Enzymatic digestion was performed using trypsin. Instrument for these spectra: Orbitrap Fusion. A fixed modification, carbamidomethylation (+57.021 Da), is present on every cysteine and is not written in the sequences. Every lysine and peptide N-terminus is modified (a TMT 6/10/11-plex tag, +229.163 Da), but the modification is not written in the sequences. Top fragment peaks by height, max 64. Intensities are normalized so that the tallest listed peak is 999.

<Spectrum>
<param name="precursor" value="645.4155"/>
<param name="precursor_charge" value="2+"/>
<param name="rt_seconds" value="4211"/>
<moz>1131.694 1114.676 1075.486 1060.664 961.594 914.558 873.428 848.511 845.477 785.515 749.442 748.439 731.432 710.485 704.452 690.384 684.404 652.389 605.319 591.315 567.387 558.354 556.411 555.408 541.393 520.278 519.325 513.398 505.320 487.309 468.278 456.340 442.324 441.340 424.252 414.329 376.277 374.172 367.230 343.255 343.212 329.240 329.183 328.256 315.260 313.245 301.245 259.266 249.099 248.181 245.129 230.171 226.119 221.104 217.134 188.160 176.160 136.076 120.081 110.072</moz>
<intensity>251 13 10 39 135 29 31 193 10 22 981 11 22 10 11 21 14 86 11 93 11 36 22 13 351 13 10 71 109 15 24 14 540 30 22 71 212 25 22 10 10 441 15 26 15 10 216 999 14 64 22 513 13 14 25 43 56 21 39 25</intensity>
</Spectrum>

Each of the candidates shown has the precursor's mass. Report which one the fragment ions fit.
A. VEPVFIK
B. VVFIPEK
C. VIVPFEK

VIVPFEK, candidate C.

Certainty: 99%
Fragment annotation: immonium F (120.081), int(PF-CO) (217.134), tag ion (230.171), int(PF) (245.129), a1 (301.245), b1 (329.240), int(PFE) (374.172), y1 (376.277), a2 (414.329), b2 (442.324), y2-H2O (487.309), y2 (505.320), a3 (513.398), b3 (541.393), y3 (652.389), y4-H2O (731.432), y4 (749.442), b5 (785.515), y5 (848.511), b6 (914.558), y6 (961.594)